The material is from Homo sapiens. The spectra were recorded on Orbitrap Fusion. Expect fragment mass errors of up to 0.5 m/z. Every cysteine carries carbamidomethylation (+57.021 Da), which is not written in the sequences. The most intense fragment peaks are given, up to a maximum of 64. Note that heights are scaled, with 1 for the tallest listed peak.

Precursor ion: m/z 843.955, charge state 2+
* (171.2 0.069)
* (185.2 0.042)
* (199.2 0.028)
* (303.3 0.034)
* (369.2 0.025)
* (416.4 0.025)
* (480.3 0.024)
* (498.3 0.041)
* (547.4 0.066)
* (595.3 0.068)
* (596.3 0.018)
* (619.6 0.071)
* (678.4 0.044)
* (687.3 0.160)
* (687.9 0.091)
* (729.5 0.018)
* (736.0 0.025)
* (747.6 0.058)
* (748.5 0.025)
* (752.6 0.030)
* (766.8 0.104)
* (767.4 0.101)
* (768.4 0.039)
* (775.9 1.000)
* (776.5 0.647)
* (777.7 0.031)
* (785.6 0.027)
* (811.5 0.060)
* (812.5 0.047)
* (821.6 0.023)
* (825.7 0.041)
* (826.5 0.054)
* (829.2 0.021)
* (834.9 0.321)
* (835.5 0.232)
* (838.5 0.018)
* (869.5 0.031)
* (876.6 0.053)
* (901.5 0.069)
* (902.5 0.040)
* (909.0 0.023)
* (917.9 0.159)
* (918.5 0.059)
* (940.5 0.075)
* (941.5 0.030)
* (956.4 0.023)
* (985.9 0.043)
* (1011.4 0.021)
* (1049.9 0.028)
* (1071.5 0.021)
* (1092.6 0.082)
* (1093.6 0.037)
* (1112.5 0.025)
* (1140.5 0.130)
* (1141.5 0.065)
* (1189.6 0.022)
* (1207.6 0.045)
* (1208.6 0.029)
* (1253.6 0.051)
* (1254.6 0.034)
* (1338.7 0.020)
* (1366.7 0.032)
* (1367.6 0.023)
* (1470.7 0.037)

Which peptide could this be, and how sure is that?
VVDR[Label:13C(6)15N(4)]DSEEAEIIR[Label:13C(6)15N(4)]K[Label:13C(6)15N(2)]
Posterior probability: 99%

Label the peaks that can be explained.
171.2	a2
199.2	b2
303.3	y2-H2O
416.4	y3-H2O
480.3	b4
547.4	y4
595.3	b5
596.3	b5 isotope
687.3	y11(2+)
729.5	y6-H2O
747.6	y6
748.5	y6 isotope
766.8	b13(2+)
811.5	b7
834.9	precursor-H2O(2+)
876.6	y7
940.5	b8
941.5	b8 isotope
1011.4	b9
1092.6	y9
1093.6	y9 isotope
1140.5	b10
1141.5	b10 isotope
1189.6	y10-H2O
1207.6	y10
1208.6	y10 isotope
1253.6	b11
1254.6	b11 isotope
1338.7	a12
1366.7	b12
1367.6	b12 isotope

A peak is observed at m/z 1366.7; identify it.
The ion b12 gives the peak at m/z 1366.7; it corresponds to the first 12 residues (VVDRDSEEAEII), charge 1+.

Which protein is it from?
Poly [ADP-ribose] polymerase 1 (PARP1, P09874), residues 803 to 816.

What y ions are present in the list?
y4, y6, y7, y9, y10 and y11.

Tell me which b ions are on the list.
b2, b4, b5, b7, b8, b9, b10, b11, b12 and b13.